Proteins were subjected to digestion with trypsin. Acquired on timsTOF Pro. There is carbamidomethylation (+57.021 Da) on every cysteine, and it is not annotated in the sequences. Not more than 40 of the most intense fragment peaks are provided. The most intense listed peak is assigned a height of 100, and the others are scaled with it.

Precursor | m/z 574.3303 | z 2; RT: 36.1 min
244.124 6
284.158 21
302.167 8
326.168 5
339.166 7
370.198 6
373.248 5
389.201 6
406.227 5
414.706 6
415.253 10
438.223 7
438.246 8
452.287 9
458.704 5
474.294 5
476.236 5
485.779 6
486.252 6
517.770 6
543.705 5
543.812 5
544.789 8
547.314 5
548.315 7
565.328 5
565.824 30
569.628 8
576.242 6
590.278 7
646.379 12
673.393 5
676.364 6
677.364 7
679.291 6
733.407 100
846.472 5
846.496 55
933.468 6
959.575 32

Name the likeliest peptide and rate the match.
{"TSIISVQ[+0.9840]GLTK": "fairly confident, 95%"}

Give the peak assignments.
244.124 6 unassigned
284.158 21 b3-18
302.167 8 b3
326.168 5 unassigned
339.166 7 unassigned
370.198 6 unassigned
373.248 5 unassigned
389.201 6 unassigned
406.227 5 unassigned
414.706 6 unassigned
415.253 10 b4
438.223 7 unassigned
438.246 8 unassigned
452.287 9 unassigned
458.704 5 unassigned
474.294 5 unassigned
476.236 5 unassigned
485.779 6 unassigned
486.252 6 unassigned
517.770 6 unassigned
543.705 5 unassigned
543.812 5 unassigned
544.789 8 unassigned
547.314 5 y5
548.315 7 unassigned
565.328 5 prec-18^2+
565.824 30 prec-17^2+
569.628 8 unassigned
576.242 6 unassigned
590.278 7 unassigned
646.379 12 y6
673.393 5 unassigned
676.364 6 unassigned
677.364 7 unassigned
679.291 6 unassigned
733.407 100 y7
846.472 5 unassigned
846.496 55 y8
933.468 6 unassigned
959.575 32 y9